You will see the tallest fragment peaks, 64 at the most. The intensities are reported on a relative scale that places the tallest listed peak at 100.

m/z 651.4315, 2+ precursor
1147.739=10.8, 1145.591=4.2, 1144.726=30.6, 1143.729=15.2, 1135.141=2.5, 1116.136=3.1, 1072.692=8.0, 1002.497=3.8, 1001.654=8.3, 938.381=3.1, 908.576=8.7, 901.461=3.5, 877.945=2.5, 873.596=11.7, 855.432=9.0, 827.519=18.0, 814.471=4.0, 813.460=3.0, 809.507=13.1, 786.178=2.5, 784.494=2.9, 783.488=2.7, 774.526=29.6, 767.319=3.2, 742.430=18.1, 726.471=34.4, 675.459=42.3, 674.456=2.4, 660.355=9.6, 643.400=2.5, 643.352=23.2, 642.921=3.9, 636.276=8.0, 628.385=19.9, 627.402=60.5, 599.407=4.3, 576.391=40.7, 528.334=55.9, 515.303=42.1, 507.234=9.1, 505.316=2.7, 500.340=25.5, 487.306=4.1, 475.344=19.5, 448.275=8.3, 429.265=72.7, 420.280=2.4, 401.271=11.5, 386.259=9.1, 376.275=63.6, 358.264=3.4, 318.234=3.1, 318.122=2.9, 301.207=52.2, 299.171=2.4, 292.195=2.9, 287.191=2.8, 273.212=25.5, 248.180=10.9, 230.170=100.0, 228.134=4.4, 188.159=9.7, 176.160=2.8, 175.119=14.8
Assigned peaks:
376.275  y1 +K[TMT6plex]
475.344  y2 +V
576.391  y3 +T
675.459  y4 +V
774.526  y5 +V
873.596  y6 +V
1001.654  y7 +Q
301.207  b1 +[TMT6plex]-A
429.265  b2 +Q
528.334  b3 +V
627.402  b4 +V
726.471  b5 +V
827.519  b6 +T
358.264  y1-H2O
809.507  b6-H2O
908.576  b7-H2O
273.212  a1
401.271  a2
500.340  a3
599.407  a4
642.921  parent-NH3 2+
228.134  QV internal
230.170  whole tag
Peptide matches:
1. [TMT6plex]-AQVVVTVK[TMT6plex]: 99%
Mods: a TMT 6/10/11-plex tag on the N-terminus and a TMT 6/10/11-plex tag on K8
Error: +0.0 ppm
Backbone bonds with an ion: 7 of 7
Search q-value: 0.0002
Protein: Protocadherin-1 (PCDH1, Q08174)
Order taken from the database: none
Probably mixed in: [TMT6plex]-AFPDSPGLNR (2+), giving y1 175.119, b2 448.275, y6 643.352, b4 660.355, y8 855.432, b7 901.461, y9 1002.497

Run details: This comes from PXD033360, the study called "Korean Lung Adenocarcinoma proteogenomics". Taxon: Homo sapiens. Sample conditions: material: lung tissue; clinical group: never-smoker lung adenocarcinoma without EGFR or ALK alteration; extract: tryptic peptides, high-pH reversed-phase fraction, global proteome; fraction: 17. Protease for the digest: trypsin. Spectra were acquired by HCD fragmentation; the instrument was Q Exactive.